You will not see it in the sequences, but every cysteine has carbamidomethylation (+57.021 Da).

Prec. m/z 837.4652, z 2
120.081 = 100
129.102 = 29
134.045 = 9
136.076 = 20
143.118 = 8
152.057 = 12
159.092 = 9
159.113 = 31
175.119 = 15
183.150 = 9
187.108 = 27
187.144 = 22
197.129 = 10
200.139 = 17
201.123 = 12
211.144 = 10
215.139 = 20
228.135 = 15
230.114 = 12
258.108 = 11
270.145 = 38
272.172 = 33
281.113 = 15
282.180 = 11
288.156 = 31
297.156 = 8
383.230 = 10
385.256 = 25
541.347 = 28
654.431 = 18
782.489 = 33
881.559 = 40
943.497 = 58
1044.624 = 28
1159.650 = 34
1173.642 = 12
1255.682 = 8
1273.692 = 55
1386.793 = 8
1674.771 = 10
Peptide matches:
#1 SVTLNN[Deamidated]YVQLGVLPR (95%)
Modified residues: deamidation on N6; Formula: C75H124N20O23; Calculated mass: 1672.9148 Da; Precursor mass error: +0.6 ppm; Source protein: Chymotrypsin-like elastase family member 1 (Cela1, Q91X79); Residues whose order the peaks leave open: S1-V2, G11-V12
Explained peaks: 136.08 -> imm. Y; 159.11 -> a_2; 175.12 -> y_1; 183.15 -> LP-CO internal; 187.11 -> b_2; 187.14 -> TL-CO internal; 197.13 -> TL-H2O internal; 200.14 -> LN-CO internal; 201.12 -> VT internal; 211.14 -> LP internal; 215.14 -> TL internal; 228.14 -> LN internal; 270.15 -> b_3-H2O; 272.17 -> y_2; 288.16 -> b_3; 383.23 -> b_4-H2O; 385.26 -> y_3; 541.35 -> y_5; 654.43 -> y_6; 782.49 -> y_7; 881.56 -> y_8; 1044.62 -> y_9; 1159.65 -> y_10; 1273.69 -> y_11

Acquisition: Material from Mus musculus was analysed. Sample details: strain: NOD; material: pancreatic islets. The digesting enzyme was trypsin. The data come from timsTOF. These are deconvoluted peaks, so an ion of higher charge, the precursor included, can appear at its 1+ m/z.